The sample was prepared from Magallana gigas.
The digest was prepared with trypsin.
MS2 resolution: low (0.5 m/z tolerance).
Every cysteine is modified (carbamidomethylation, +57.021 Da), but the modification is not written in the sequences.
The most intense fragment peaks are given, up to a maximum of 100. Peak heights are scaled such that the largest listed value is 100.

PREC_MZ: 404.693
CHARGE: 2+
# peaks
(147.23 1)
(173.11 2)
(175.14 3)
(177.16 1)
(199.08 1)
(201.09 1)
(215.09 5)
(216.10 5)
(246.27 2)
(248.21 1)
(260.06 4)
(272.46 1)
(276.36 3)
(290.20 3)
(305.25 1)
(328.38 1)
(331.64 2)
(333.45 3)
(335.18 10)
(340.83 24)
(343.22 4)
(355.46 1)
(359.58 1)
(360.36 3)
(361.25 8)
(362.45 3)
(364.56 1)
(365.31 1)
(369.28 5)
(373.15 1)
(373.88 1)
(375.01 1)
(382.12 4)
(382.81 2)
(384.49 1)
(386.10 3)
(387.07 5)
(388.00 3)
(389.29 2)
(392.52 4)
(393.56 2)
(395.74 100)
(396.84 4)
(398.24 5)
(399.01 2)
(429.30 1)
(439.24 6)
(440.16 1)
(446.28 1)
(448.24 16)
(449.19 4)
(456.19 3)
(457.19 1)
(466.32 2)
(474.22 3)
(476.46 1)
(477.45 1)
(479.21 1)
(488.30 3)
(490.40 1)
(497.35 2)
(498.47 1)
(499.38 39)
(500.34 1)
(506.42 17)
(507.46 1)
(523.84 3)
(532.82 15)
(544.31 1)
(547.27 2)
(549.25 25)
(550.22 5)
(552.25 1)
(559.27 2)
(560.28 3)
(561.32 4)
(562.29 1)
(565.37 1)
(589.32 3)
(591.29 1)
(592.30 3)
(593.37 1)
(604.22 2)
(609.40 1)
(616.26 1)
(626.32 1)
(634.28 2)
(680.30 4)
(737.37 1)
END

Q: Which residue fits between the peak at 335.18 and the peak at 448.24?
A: gap=113.06; residue=leucine or isoleucine (L/I); residue mass=113.08

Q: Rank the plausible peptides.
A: AGMTICR
Confidence in the match: 0.99

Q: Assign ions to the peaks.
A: [(175.14, "y1"), (335.18, "y2"), (448.24, "y3"), (549.25, "y4"), (680.30, "y5"), (340.83, "y5^2"), (260.06, "b3"), (361.25, "b4"), (474.22, "b5"), (343.22, "b4-18"), (456.19, "b5-18"), (395.74, "parent-18^2"), (449.19, "y3+i"), (457.19, "b5-18+i"), (550.22, "y4+i")]

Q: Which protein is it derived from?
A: Pyruvate kinase (A0A8W8ITB4), residues 52 to 58 (not unique: other genes encoding it, 1).